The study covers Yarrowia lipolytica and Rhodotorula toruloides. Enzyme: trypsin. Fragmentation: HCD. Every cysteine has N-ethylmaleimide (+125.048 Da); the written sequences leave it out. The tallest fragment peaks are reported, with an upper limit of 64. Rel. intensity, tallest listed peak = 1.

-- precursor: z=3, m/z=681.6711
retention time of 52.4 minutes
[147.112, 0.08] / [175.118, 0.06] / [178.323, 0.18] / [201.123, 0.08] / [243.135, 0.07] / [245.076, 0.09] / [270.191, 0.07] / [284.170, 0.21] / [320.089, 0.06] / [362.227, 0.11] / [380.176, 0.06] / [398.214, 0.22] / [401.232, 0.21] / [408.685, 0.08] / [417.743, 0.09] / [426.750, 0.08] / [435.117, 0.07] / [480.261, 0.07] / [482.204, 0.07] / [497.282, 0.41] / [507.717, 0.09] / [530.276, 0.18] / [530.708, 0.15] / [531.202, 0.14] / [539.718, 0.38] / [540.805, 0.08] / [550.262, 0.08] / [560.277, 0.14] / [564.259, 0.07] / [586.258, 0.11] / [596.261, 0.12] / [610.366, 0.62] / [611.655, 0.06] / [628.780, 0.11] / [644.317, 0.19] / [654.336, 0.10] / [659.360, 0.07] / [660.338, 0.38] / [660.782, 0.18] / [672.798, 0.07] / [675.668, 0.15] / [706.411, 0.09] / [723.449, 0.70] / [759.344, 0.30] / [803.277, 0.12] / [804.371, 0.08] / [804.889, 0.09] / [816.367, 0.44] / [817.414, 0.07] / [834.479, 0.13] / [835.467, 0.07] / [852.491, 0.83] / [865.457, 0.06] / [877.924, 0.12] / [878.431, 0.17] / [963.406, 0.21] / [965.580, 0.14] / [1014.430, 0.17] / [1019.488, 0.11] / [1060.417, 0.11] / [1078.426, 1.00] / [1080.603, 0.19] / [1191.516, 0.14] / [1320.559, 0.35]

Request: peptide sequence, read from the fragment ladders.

The precursor is at m/z 681.6711, its charge is 3+, and its neutral mass is 2041.991 Da.

y series read C-terminus first; origin at water plus a proton (19.018):
y1 147.112: +128.094 = K
y2 284.170: +137.058 = H
y3 398.214: +114.044 = N
y4 497.282: +99.068 = V
y5 610.366: +113.084 = L/I
y6 723.449: +113.083 = L/I
y7 852.491: +129.042 = E
y8 965.580: +113.089 = L/I
y9 1080.603: +115.023 = D
Remainder from the last y ion to MH+: 962.40 = a gap (residues unknown)

The b ladder begins at 1.007 (a proton) and is read from the N-terminus:
b2 270.191: +269.184 = possibly L/I + R (order not shown)
b3 401.232: +131.041 = M
b4 530.276: +129.044 = E
b5 644.317: +114.041 = N
b6 759.344: +115.027 = D
b7 816.367: +57.023 = G
b8 963.406: +147.039 = M(+15.99)
b9 1078.426: +115.020 = D
b10 1191.516: +113.090 = L/I
b11 1320.559: +129.043 = E

That gives [gap 269.184]MENDGM(ox)DLELLVNHK; these steps do not settle the rest. L = Leu or Ile.

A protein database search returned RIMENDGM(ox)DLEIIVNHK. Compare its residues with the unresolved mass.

RI accounts for the 269.184 gap (calc. 269.185).
Whole peptide: calculated 2041.992 Da, measured 2041.991.

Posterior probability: 0.99
Fragment assignments: 1078.426 is b9 | 852.491 is y7 | 723.449 is y6 | 610.366 is y5 | 816.367 is b7 | 497.282 is y4 | 660.338 is parent-64(3+) | 539.718 is b9(2+) | 1320.559 is b11 | 759.344 is b6 | 398.214 is y3 | 963.406 is b8 | 401.232 is b3 | 284.170 is y2 | 1080.603 is y9 | 644.317 is b5 | 530.276 is b4 | 660.782 is b11(2+) | 1014.430 is b9-64 | 530.708 is b9-18(2+) | 675.668 is parent-18(3+) | 531.202 is b9-17(2+) | 1191.516 is b10 | 965.580 is y8 | 834.479 is y7-18 | 596.261 is b10(2+) | 1060.417 is b9-18 | 362.227 is y6(2+) | 417.743 is y7-18(2+) | 540.805 is y9(2+) | 426.750 is y7(2+) | 201.123 is b3(2+) | 408.685 is b7(2+) | 147.112 is y1 | 482.204 is b8(2+) | 270.191 is b2 | 835.467 is y7-17 | 435.117 is int(DGM(ox)D) | 243.135 is int(LE) | 480.261 is y4-17 | 320.089 is int(DGM(ox)) | 380.176 is b6(2+)